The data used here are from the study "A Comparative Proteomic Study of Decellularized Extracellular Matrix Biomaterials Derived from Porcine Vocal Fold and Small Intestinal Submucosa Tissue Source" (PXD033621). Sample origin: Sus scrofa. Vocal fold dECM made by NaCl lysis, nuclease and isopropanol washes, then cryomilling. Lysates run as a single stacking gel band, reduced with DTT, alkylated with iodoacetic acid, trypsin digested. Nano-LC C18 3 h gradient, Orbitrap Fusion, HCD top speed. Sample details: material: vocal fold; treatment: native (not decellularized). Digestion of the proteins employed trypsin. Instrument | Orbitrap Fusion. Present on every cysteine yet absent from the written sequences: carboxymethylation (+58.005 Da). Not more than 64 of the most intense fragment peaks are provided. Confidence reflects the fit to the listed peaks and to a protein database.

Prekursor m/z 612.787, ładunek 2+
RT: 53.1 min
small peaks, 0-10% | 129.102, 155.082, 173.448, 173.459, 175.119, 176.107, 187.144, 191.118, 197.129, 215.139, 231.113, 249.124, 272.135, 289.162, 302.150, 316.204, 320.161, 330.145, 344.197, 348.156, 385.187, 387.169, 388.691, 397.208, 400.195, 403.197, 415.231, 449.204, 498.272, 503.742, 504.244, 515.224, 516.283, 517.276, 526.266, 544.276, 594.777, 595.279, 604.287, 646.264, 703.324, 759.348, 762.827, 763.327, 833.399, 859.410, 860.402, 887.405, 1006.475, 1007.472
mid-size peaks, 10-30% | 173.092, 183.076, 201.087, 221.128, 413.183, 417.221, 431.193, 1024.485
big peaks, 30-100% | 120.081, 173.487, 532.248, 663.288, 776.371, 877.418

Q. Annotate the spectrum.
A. 175.119 y1 +R, 289.162 y2 +N, 417.221 y3 +Q, 532.248 y4 +D, 663.288 y5 +M, 776.371 y6 +I, 388.691 y6²⁺, 877.418 y7 +T, 1024.485 y8 +F, 201.087 b2 +EA, 348.156 b3 +F, 449.204 b4 +T, 272.135 y2-NH3, 400.195 y3-NH3, 515.224 y4-NH3, 646.264 y5-NH3, 759.348 y6-NH3, 859.410 y7-H2O, 860.402 y7-NH3, 1006.475 y8-H2O, 1007.472 y8-NH3, 503.742 y8-H2O²⁺, 183.076 b2-H2O, 330.145 b3-H2O, 431.193 b4-H2O, 544.276 b5-H2O, 173.092 a2, 320.161 a3, 187.144 int. TI-CO, 197.129 int. TI-H2O, 215.139 int. TI, 221.128 int. FT-CO, 231.113 int. FT-H2O, 249.124 int. FT, 120.081 imm. F, 504.244 y8-H2O²⁺ iso1

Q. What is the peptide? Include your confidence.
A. EAFTIMDQNR (0.98)